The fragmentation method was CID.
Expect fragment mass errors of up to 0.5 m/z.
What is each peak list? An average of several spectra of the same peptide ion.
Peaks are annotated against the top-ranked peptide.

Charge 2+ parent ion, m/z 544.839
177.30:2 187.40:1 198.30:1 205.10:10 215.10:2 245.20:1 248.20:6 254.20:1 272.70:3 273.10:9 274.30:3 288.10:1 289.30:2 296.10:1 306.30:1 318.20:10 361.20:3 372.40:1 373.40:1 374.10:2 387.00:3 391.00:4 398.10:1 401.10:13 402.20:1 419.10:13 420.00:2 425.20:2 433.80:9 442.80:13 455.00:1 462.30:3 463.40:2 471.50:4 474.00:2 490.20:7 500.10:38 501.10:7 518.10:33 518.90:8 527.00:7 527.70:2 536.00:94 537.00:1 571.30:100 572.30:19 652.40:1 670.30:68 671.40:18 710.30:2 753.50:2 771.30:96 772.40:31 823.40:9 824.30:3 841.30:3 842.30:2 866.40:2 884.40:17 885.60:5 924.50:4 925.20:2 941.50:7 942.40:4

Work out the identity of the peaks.
248.20 → y2
361.20 → y3
571.30 → y5
670.30 → y6
771.30 → y7
884.40 → y8
442.80 → y8 2+
941.50 → y9
205.10 → b2
318.20 → b3
419.10 → b4
518.10 → b5
841.30 → b8
433.80 → y8-H2O 2+
401.10 → b4-H2O
500.10 → b5-H2O
710.30 → b7-H2O
823.40 → b8-H2O
391.00 → a4
490.20 → a5
536.00 → parent-H2O 2+
402.20 → b4-H2O iso1
420.00 → b4 iso1
501.10 → b5-H2O iso1
518.90 → b5 iso1
572.30 → y5 iso1
671.40 → y6 iso1
772.40 → y7 iso1
824.30 → b8-H2O iso1
842.30 → b8 iso1
885.60 → y8 iso1

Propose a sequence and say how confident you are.
FGLTVPLITK
Reliability: high, 99%

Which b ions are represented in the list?
b2, b3, b4, b5 and b8.